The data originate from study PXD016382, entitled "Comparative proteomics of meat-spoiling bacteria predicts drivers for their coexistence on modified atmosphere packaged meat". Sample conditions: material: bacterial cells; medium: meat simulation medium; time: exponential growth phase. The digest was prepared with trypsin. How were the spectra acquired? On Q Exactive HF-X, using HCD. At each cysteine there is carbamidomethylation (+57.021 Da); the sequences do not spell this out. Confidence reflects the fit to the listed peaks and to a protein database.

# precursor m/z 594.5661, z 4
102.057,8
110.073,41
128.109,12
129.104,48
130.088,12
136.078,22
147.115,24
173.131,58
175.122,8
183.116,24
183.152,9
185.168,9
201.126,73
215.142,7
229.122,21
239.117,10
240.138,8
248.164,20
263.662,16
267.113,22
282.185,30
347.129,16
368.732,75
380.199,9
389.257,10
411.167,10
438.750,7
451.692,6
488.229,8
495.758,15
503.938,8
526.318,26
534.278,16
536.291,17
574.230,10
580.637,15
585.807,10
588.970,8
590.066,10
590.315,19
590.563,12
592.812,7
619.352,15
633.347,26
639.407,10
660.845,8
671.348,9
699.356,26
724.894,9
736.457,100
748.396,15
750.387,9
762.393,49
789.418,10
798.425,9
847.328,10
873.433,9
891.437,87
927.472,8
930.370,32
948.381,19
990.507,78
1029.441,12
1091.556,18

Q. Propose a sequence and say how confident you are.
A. HEIVGYVEKEVTDKEGNTVTK
Assignment confidence: 0.99

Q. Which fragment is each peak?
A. imm(E) 102.06, imm(H) 110.07, y1-H2O 129.10, y1-NH3 130.09, imm(Y) 136.08, y1 147.12, a2 239.12, b4(2+) 240.14, y2 248.16, b2 267.11, b3 380.20, y8(2+) 438.75, b5 536.29, precursor-H2O(4+) 590.07, precursor-NH3(4+) 590.32, precursor-NH3(4+) M+1 590.56, b10(2+) 592.81, y6 619.35, y12(2+) 660.85, b6 699.36, y13(2+) 724.89, y7 748.40, b13(2+) 750.39, y14(2+) 789.42, b7 798.43, b8 927.47

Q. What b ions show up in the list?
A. b2, b3, b4, b5, b6, b7, b8, b10 and b13.

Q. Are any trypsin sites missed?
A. Yes; the enzyme missed 2, after K9 and K14.